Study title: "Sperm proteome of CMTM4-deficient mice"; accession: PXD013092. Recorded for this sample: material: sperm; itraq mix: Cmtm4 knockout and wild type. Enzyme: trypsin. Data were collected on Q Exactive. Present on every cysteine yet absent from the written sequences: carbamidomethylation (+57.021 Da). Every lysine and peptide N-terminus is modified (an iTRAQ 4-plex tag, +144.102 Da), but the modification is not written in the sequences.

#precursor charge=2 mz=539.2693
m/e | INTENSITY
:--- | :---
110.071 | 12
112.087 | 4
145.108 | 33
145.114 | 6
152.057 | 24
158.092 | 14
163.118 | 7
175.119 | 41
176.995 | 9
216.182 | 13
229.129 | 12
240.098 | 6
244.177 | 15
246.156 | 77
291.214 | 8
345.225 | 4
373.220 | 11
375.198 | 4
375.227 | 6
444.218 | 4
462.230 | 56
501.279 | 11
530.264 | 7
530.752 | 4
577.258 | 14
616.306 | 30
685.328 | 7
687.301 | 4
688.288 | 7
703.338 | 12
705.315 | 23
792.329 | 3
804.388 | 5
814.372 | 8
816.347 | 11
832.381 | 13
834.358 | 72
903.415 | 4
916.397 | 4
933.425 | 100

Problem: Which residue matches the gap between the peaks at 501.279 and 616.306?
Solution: gap=115.027; residue=aspartate (D); residue mass=115.027

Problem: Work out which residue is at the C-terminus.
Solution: Arginine [R].

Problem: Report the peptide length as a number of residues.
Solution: 8 residues.

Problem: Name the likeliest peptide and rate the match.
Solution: VEQDSEAR [0.99]

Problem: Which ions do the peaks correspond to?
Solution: 175.119 [y1+], 246.156 [y2+], 375.198 [y3+], 462.230 [y4+], 577.258 [y5+], 705.315 [y6+], 834.358 [y7+], 244.177 [b1+], 373.220 [b2+], 501.279 [b3+], 616.306 [b4+], 703.338 [b5+], 832.381 [b6+], 903.415 [b7+], 158.092 [y1-NH3+], 229.129 [y2-NH3+], 444.218 [y4-H2O+], 687.301 [y6-H2O+], 688.288 [y6-NH3+], 816.347 [y7-H2O+], 685.328 [b5-H2O+], 814.372 [b6-H2O+], 216.182 [a1+], 345.225 [a2+], 804.388 [a6+], 530.264 [p-H2O++], 530.752 [p-NH3++], 112.087 [immonium R-NH3], 145.108 [cleaved tag]

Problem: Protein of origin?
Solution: Serine beta-lactamase-like protein LACTB, mitochondrial (Lactb, Q9EP89), residues 271 to 278.

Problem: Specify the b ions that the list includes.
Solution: b1, b2, b3, b4, b5, b6 and b7.

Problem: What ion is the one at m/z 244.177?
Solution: The signal at m/z 244.177 corresponds to b1+, namely the first residue (V), charge 1+.